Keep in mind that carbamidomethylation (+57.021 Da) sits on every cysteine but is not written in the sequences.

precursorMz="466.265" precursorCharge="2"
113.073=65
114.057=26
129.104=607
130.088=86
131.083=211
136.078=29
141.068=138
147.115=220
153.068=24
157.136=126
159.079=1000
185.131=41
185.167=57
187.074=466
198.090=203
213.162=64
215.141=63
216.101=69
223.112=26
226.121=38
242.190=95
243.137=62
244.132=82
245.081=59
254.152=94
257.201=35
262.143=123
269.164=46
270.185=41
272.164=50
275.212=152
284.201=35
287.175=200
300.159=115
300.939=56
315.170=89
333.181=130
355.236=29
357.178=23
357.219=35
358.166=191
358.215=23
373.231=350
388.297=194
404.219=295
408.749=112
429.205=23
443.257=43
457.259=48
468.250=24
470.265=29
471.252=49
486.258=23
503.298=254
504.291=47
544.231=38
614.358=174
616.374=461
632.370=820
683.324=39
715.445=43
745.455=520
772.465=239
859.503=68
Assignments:
y1-H2O: 129.104
y1-NH3: 130.088
y1: 147.115
AI-CO internal: 157.136
a2: 159.079
AI internal: 185.131
b2: 187.074
IE-CO internal: 215.141
LK internal: 242.190
IE internal: 243.137
ED internal: 245.081
y2-H2O: 257.201
a3: 272.164
y2: 275.212
b3: 300.159
DLK internal: 357.219
IED internal: 358.166
y6 2+: 373.231
y3: 388.297
y7 2+: 408.749
b4: 429.205
parent-H2O 2+: 457.259
IEDL internal: 471.252
EDLK internal: 486.258
b5: 544.231
y5-H2O: 614.358
y5: 632.370
y6: 745.455
Peptide candidates:
1. DAIEDLKK	near certain
PTMs: none
Chemical formula: C40H70N10O15
Calculated monoisotopic mass: 930.5022 Da
Share of listed intensity explained: 62%
Source protein: Ribosome-recycling factor (frr, A0A2R8A0F8)
Residues: 134-141
Species: Carnobacterium divergens
Stretches of unproven order: none

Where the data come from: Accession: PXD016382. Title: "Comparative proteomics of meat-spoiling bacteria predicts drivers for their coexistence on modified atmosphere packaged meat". Recorded for this sample: material: bacterial cells; medium: meat simulation medium; time: exponential growth phase. The peptides come from proteins digested with trypsin. Acquisition details: instrument Q Exactive HF-X, fragmentation HCD.